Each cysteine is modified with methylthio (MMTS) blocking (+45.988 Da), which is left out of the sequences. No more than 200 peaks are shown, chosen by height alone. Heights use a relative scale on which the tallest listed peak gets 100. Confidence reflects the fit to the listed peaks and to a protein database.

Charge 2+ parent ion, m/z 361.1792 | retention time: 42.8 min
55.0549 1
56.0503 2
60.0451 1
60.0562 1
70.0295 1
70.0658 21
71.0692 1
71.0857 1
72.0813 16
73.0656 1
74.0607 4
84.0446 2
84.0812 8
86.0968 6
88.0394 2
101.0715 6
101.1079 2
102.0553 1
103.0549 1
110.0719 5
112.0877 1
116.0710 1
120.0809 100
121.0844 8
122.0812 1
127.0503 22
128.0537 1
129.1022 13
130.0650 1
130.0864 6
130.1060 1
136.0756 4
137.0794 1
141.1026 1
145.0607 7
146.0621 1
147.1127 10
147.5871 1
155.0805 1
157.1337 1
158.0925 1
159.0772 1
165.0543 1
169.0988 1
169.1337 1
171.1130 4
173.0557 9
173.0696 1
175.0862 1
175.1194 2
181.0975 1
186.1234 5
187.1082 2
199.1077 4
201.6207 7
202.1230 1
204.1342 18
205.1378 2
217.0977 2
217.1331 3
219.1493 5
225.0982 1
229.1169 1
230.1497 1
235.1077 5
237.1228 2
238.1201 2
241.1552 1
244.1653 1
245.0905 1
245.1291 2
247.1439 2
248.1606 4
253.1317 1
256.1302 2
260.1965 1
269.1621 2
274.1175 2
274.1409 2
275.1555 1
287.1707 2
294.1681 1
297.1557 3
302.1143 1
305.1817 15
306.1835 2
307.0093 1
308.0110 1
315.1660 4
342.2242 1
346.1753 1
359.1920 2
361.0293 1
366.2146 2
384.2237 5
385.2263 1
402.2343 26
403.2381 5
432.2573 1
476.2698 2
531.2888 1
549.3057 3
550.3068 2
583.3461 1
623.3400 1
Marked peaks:
147.1127  y1 +K
204.1342  y2 +G
305.1817  y3 +T
402.2343  y4 +P
201.6207  y4 2+
549.3057  y5 +F
275.1555  y5 2+
173.0557  b2 +GD
129.1022  y1-H2O
130.0864  y1-NH3
186.1234  y2-H2O
187.1082  y2-NH3
287.1707  y3-H2O
384.2237  y4-H2O
531.2888  y5-H2O
302.1143  b3-H2O
145.0607  a2
159.0772  int(TG)
171.1130  int(PT-CO)
181.0975  int(PT-H2O)
199.1077  int(PT)
217.1331  int(FP-CO)
238.1201  int(PTG-H2O)
245.1291  int(FP)
256.1302  int(PTG)
346.1753  int(FPT)
70.0658  Imm-P
74.0607  Imm-T
84.0812  Imm-K-NH3
88.0394  Imm-D
101.1079  Imm-K
120.0809  Imm-F
71.0692  Imm-P isotope
121.0844  Imm-F isotope
130.1060  y1-H2O isotope
146.0621  a2 isotope
202.1230  y4 2+ isotope
205.1378  y2 isotope
306.1835  y3 isotope
385.2263  y4-H2O isotope
403.2381  y4 isotope
550.3068  y5 isotope
Peptide call: GDFPTGK
Chance of being right: 0.99
PTMs: none
Bond coverage: 5 of 6
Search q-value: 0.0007
Protein match: Thyroid hormone receptor-associated protein 3 (THRAP3, Q9Y2W1)
Protein's organism: Homo sapiens
Observed mass: 720.344 Da

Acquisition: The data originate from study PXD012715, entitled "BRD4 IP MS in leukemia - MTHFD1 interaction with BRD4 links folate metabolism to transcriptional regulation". Source species: Homo sapiens. Sample details: material: nuclear extract of leukemia cells; treatment: anti-BRD4 pull-down; extract: BRD4 immunopurification, on-bead digest. The peptides result from digestion with trypsin. MS instrument: Q Exactive | fragmentation: HCD.